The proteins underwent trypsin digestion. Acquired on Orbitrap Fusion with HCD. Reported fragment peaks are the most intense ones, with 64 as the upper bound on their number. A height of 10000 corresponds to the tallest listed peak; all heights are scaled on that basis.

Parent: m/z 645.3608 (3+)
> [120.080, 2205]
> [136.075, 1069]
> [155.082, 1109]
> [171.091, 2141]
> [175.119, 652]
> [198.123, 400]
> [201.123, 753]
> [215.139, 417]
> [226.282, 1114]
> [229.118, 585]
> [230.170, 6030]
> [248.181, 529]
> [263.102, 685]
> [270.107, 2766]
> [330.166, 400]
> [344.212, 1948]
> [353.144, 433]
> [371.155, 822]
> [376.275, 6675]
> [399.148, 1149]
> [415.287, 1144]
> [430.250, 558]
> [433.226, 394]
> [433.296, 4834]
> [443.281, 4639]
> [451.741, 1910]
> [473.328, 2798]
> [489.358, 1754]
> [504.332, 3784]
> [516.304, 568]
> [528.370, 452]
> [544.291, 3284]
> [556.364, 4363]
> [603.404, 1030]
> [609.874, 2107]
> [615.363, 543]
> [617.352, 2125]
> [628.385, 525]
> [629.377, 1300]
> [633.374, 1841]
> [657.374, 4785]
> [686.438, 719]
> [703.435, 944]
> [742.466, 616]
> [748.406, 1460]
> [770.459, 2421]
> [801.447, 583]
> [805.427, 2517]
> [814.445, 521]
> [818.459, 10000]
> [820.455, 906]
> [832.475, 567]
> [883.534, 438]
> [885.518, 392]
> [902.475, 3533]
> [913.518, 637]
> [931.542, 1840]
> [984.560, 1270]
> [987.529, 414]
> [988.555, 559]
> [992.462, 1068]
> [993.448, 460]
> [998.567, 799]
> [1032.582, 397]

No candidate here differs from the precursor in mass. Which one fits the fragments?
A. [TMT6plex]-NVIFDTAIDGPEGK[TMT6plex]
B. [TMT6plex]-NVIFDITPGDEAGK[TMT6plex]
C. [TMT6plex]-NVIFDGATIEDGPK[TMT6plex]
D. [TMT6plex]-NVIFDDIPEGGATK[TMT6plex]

B
The b and y ion matches total 7 for A, 15 for B, 8 for C and 6 for D.

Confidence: 0.99
Explained peaks: 120.080 imm F, 155.082 int(PG), 201.123 int(DI-CO), 215.139 int(IT), 229.118 int(DI), 230.170 intact tag, 263.102 int(FD), 270.107 int(PGD), 330.166 int(DIT), 344.212 b1, 371.155 int(TPGD), 376.275 y1, 399.148 int(PGDE), 415.287 a2, 433.296 y2, 443.281 b2, 451.741 y7(2+), 504.332 y3, 528.370 a3, 556.364 b3, 615.363 y4-H2O, 633.374 y4, 703.435 b4, 748.406 y5, 805.427 y6, 818.459 b5, 902.475 y7, 931.542 b6, 1032.582 b7